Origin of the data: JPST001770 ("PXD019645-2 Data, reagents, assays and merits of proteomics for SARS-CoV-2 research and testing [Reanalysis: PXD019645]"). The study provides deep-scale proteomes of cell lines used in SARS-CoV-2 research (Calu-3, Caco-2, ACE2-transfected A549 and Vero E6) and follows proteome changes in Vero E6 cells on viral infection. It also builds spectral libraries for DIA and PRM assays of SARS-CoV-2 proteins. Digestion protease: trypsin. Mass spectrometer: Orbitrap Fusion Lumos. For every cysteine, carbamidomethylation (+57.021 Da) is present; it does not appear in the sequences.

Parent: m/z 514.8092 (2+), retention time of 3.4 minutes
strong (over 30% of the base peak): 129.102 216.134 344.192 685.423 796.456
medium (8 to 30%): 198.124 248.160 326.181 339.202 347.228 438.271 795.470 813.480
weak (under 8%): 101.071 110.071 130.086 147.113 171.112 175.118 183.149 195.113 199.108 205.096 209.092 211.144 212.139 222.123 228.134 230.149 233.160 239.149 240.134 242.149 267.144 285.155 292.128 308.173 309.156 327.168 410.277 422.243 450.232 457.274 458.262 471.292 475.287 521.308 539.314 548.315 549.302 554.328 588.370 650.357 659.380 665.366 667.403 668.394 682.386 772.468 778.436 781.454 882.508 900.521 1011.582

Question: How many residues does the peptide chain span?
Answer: It has 9 residues.

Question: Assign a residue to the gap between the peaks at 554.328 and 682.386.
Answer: The residue mass of glutamine (Q) is 128.059, which matches the gap of 128.058.

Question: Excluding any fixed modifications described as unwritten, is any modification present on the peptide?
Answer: Negative.

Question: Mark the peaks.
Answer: 147.113: y1, 248.160: y2, 347.228: y3, 475.287: y4, 588.370: y5, 685.423: y6, 813.480: y7, 471.292: y8²⁺, 216.134: b2, 344.192: b3, 554.328: b5, 682.386: b6, 781.454: b7, 882.508: b8, 129.102: y1-H2O, 130.086: y1-NH3, 230.149: y2-H2O, 457.274: y4-H2O, 458.262: y4-NH3, 668.394: y6-NH3, 795.470: y7-H2O, 796.456: y7-NH3, 198.124: b2-H2O, 199.108: b2-NH3, 326.181: b3-H2O, 327.168: b3-NH3, 665.366: b6-NH3, 183.149: internal PL-CO, 211.144: internal PL, 228.134: internal QV, 242.149: internal LQ, 339.202: internal QPL, 438.271: internal PLQV, 539.314: internal PLQVT, 101.071: imm Q

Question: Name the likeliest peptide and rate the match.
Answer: SKQPLQVTK [99%]

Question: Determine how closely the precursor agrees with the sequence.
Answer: By calculation the m/z is 514.8086, which means an error of +1.2 ppm.

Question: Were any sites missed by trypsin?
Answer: Count: 1. Location: after K2.